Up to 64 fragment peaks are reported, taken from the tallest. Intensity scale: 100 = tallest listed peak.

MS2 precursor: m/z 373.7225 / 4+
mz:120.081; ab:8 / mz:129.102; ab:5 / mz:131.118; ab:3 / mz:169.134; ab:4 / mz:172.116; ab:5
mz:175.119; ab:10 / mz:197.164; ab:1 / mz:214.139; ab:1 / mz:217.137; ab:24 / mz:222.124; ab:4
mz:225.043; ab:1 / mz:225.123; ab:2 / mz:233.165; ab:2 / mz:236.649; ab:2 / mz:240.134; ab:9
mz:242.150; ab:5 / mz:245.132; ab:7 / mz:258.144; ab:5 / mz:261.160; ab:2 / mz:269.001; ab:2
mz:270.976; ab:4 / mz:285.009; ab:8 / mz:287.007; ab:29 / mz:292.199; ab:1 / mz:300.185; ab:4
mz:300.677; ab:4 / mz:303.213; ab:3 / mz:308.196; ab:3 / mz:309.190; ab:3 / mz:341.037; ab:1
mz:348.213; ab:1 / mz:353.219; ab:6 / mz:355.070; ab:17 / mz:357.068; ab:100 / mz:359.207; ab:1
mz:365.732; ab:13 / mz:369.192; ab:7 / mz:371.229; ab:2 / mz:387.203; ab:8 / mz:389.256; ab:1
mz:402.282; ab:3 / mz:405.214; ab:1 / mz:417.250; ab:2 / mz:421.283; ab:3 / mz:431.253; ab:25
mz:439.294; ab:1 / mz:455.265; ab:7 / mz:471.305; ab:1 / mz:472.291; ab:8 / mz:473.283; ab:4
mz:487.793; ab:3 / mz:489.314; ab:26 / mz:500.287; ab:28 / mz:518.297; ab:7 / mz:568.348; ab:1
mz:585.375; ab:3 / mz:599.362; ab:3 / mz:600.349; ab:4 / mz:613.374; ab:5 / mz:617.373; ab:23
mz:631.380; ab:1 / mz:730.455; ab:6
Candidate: EKFLLMLQSVKR
Confidence: 0.99
Molecular formula: C68H118N18O17S
Theoretical neutral mass: 1490.8643 Da
Error: -2.3 ppm
Intensity explained: 53%
Cleavages seen: 10 of 11
From protein: N-alpha-acetyltransferase 15, NatA auxiliary subunit (NAA15, Q9BXJ9)
Protein positions: 686-697
Organism: Homo sapiens
Neutral mass: 1490.861 Da
Annotated peaks: y1 at 175.12, y2 at 303.21, y3 at 402.28, y4 at 489.31, y5 at 617.37, y5(2+) at 309.19, y6 at 730.46, y6(2+) at 365.73, y7(2+) at 431.25, y8(2+) at 487.79, b2 at 258.14, b3 at 405.21, b4 at 518.30, b5 at 631.38, y4-18 at 471.31, y4-17 at 472.29, y4-17(2+) at 236.65, y5-18 at 599.36, y5-17 at 600.35, y5-18(2+) at 300.19, y5-17(2+) at 300.68, b2-18 at 240.13, b3-18 at 387.20, b4-18 at 500.29, b5-18 at 613.37, LM-28 internal at 217.14, FL-28 internal at 233.17, LQ internal at 242.15, LM internal at 245.13, FL internal at 261.16, KFL internal at 389.26, immonium F at 120.08

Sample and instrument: Material from Homo sapiens was analysed. Digest: trypsin. Precursors were fragmented using HCD.